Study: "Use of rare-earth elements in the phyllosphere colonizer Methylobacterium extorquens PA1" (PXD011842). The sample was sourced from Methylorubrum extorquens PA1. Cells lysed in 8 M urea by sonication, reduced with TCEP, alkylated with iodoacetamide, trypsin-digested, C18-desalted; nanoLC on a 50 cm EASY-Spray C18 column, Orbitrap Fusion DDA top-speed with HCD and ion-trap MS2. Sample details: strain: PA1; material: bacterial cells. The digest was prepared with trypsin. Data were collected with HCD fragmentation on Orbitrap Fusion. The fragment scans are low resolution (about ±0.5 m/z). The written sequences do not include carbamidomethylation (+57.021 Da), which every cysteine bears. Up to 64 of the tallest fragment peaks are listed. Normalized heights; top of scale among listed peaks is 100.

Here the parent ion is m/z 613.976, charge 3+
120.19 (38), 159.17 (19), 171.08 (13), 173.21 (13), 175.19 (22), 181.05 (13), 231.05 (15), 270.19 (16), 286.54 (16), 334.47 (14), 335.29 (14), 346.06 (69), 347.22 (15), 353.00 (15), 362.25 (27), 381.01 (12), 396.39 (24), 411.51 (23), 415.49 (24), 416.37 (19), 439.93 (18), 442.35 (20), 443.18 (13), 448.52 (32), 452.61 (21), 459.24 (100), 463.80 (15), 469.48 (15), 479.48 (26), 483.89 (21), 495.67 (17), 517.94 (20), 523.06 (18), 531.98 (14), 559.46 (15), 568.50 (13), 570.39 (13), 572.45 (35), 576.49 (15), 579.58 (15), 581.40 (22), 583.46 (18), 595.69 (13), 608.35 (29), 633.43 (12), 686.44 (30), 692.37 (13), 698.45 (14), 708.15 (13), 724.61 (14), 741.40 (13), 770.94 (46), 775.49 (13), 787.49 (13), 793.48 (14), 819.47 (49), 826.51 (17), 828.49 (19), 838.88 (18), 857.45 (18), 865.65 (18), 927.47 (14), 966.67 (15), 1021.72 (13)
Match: (-17.03)-QLHVDGWFSTNILGNR, probability 99%
Elemental formula: C83H122N24O24 | Matched intensity: 36% | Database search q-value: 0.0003 | Protein: Inositol-3-phosphate synthase (BK022_13930, A0A1S1P4I2) | Precursor neutral mass: 1838.906 Da | Residues the ladder does not order: Q1-H3, V4-W7, G14-N15
Explained peaks: y_1 +R (175.19) | y_3 +GN (346.06) | y_4 +L (459.24) | y_5 +I (572.45) | y_6 +N (686.44) | y_7 +T (787.49) | y_9 +FS (1021.72) | b_3 +(-17.03)-QLH (362.25) | b_7 (819.47) | b_8^2 +F (483.89) | y_4-NH3 (442.35) | prec-H2O^3 (608.35) | Imm-F (120.19) | Imm-W (159.17)